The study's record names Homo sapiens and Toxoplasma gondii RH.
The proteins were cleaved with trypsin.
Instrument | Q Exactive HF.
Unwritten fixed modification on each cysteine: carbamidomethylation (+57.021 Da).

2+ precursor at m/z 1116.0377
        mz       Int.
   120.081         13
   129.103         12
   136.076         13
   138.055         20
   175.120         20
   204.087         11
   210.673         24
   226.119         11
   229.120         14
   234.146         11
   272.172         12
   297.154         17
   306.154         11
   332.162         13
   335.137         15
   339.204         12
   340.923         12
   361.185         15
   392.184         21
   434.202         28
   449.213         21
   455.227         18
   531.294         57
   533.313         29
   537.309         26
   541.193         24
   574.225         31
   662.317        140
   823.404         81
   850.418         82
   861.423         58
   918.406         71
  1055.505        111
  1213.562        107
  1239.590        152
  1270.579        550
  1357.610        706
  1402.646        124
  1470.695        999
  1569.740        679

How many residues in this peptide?
21 residues in total.

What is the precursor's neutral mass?
The m/z less the proton mass (1.00728), all multiplied by 2, is 2230.061 Da.

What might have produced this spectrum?
DLYGNVVLSGGTTMYEGIGER, probability 99%

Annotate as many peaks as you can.
136.076 = imm Y; 175.120 = y1; 229.120 = b2; 335.137 = int YGN; 361.185 = y3; 392.184 = b3; 434.202 = int YGNV; 531.294 = y5; 662.317 = b6; 823.404 = y7; 1213.562 = y11; 1270.579 = y12; 1357.610 = y13; 1470.695 = y14

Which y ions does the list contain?
y1, y3, y5, y7, y11, y12, y13 and y14.

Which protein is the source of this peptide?
Actin (ACT1, P53476, Toxoplasma gondii), residues 293 to 313.

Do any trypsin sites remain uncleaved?
Zero.

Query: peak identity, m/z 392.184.
The signal at m/z 392.184 corresponds to b3, namely the first 3 residues (DLY), charge 1+.